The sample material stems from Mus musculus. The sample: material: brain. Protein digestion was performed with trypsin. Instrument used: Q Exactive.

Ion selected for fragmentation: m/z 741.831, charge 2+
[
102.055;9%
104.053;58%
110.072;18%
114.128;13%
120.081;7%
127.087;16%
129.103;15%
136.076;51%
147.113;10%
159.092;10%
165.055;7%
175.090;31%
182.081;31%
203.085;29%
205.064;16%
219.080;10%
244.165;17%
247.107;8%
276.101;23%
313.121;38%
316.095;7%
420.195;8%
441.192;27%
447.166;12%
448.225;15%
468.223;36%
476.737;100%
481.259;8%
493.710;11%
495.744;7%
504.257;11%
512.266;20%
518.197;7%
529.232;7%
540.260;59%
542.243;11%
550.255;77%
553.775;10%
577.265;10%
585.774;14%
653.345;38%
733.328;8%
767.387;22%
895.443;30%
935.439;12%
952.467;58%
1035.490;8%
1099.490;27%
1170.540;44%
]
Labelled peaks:
y1 182.081
y2 313.121
b2 203.085
b4 441.192
b5 540.260
b6 653.345
b7 767.387
b8 895.443
b8(2+) 448.225
b9 952.467
b9(2+) 476.737
b10(2+) 550.255
b11 1170.540
b11(2+) 585.774
b9-NH3 935.439
b9-NH3(2+) 468.223
b11-NH3(2+) 577.265
a2 175.090
a5 512.266
internal-GM(ox) 205.064
internal-M(ox)A 219.080
internal-GM(ox)A 276.101
internal-NQGM(ox) 447.166
imm M 104.053
imm H 110.072
imm Y 136.076
Best match: AMTHVINQGM(ox)AMY
Reliability: 99%
Elemental formula: C62H99N17O19S3
Monoisotopic mass: 1481.6465 Da
Share of listed intensity explained: 78%
Bonds covered: 10 of 12
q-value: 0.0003
Precursor neutral mass: 1481.647 Da
Order not fixed by the main ion series: A1-M2, T3-H4